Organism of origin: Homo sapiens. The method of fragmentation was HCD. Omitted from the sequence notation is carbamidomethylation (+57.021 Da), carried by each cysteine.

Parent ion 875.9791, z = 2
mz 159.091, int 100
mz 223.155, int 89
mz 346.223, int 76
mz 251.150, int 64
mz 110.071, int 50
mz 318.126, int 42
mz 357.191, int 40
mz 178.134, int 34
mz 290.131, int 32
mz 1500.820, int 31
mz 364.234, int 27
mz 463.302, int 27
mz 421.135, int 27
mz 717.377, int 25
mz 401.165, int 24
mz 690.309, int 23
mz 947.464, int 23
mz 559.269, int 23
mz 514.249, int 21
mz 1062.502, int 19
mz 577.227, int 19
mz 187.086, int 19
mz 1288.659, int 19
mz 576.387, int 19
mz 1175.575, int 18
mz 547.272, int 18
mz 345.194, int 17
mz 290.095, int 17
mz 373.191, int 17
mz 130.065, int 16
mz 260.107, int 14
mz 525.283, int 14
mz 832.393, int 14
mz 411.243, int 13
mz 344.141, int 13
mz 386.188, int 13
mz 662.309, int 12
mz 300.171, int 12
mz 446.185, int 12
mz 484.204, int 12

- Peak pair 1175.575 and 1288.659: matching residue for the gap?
  The step is 113.084; leucine or isoleucine (L/I) has residue mass 113.084 and matches it.

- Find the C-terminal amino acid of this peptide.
  Lysine [K].

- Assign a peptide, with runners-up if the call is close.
  HILVLLDTEGLGDVEK (near certain, 99%)

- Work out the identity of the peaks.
  110.07 → Imm-H
223.16 → a2
251.15 → b2
346.22 → b3-H2O
364.23 → b3
401.17 → int(GDVE)
463.30 → b4
547.27 → y5
576.39 → b5
717.38 → y7
947.46 → y9
1062.50 → y10
1175.58 → y11
1288.66 → y12
1500.82 → y14

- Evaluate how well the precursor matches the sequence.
  The theoretical value, m/z 875.9829, yields a relative error of -4.3 ppm.

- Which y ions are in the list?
  y5, y7, y9, y10, y11, y12 and y14.

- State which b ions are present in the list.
  b2, b3, b4 and b5.